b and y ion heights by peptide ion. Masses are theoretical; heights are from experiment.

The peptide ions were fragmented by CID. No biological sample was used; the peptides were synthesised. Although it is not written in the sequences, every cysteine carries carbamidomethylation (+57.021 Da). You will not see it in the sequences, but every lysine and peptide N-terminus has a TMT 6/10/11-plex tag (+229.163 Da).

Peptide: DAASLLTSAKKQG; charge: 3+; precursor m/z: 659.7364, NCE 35
345.197(49) (b1+)
416.234(30) (b2+)
459.810(21) (y4++)
487.271(38) (b3+)
495.329(15) (y5++)
538.845(28) (y6++)
561.356(36) (y3+)
574.303(34) (b4+)
589.369(31) (y7++)
645.911(26) (y8++)
687.387(52) (b5+)
702.453(13) (y9++)
708.927(30) (b10++)
745.969(28) (y10++)
781.488(46) (y11++)
800.472(44) (b6+)
817.006(100) (y12++)
887.556(8) (b11++)
901.519(92) (b7+)
918.614(23) (y4+)
988.551(7) (b8+)
989.651(16) (y5+)
1059.588(3) (b9+)
1076.683(23) (y6+)
1177.730(18) (y7+)
1290.815(5) (y8+)
1403.899(2) (y9+)

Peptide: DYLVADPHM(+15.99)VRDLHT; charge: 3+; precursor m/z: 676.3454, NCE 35
370.208(4) (y3+)
485.235(1) (y4+)
512.753(3) (y8++)
561.280(100) (y9++)
570.798(2) (b8++)
621.345(4) (b3+)
641.337(3) (y5+)
644.316(5) (b9++)
654.312(3) (y11++)
720.413(2) (b4+)
740.405(2) (y6+)
791.450(2) (b5+)
829.414(17) (b12++)
885.956(8) (b13++)
887.440(5) (y7+)
906.477(86) (b6+)

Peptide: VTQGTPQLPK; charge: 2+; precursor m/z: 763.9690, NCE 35
329.239(13) (b1+)
376.276(13) (y1+)
430.286(9) (b2+)
473.328(100) (y2+)
558.345(14) (b3+)
586.413(14) (y3+)
615.366(15) (b4+)
714.471(2) (y4+)
716.414(65) (b5+)
811.524(75) (y5+)
813.467(2) (b6+)
912.572(6) (y6+)
941.525(28) (b7+)
969.593(19) (y7+)
1054.609(50) (b8+)
1097.652(5) (y8+)
1151.662(1) (b9+)
1198.699(20) (y9+)

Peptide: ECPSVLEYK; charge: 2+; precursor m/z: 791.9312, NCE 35
359.213(33) (b1+)
376.276(24) (y1+)
519.243(51) (b2+)
539.339(68) (y2+)
612.828(4) (y8++)
616.296(4) (b3+)
668.382(33) (y3+)
703.328(19) (b4+)
781.466(43) (y4+)
802.397(22) (b5+)
880.534(10) (y5+)
915.481(28) (b6+)
967.566(10) (y6+)
1044.523(60) (b7+)
1064.619(100) (y7+)
1207.587(23) (b8+)
1224.650(48) (y8+)